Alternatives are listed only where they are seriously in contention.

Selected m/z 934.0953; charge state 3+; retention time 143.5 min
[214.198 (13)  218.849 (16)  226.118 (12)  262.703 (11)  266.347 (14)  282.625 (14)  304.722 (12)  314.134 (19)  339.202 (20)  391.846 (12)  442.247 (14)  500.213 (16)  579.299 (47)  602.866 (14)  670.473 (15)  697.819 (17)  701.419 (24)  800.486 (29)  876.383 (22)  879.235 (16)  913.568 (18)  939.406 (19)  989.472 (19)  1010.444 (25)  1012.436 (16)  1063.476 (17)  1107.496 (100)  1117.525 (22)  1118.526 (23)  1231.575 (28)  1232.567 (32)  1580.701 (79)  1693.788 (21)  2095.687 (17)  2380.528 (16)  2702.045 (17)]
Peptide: (ac)-TTSWSDRLQNYADLPANMDGLMMK [fairly high]
Modifications: acetylation on the N-terminus
Chemical formula: C119H186N32O40S3
Precursor error: -0.9 ppm
Bonds covered: 10 of 23
Protein match: 5'-nucleotidase, cytosolic IIb (nt5c2b, A0A671U8F5)
Species: Sparus aurata
Precursor neutral mass: 2799.264 Da
Fragment matches:
1107.496 → y(10)
1580.701 → b(13)
579.299 → y(5)
1231.575 → b(10)
1010.444 → y(9)
1118.526 → b(9) isotope
876.383 → b(7)
1117.525 → b(9)
1693.788 → b(14)
989.472 → b(8)
939.406 → y(8)
314.134 → b(3)-H2O
697.819 → b(11) 2+
500.213 → b(4)-H2O

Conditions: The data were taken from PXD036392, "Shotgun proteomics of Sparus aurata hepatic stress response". The sample under study is from Sparus aurata. Recorded for this sample: material: liver; trial: overcrowding; time: 54 days. Proteolysis was carried out with trypsin. Data acquired on Q Exactive.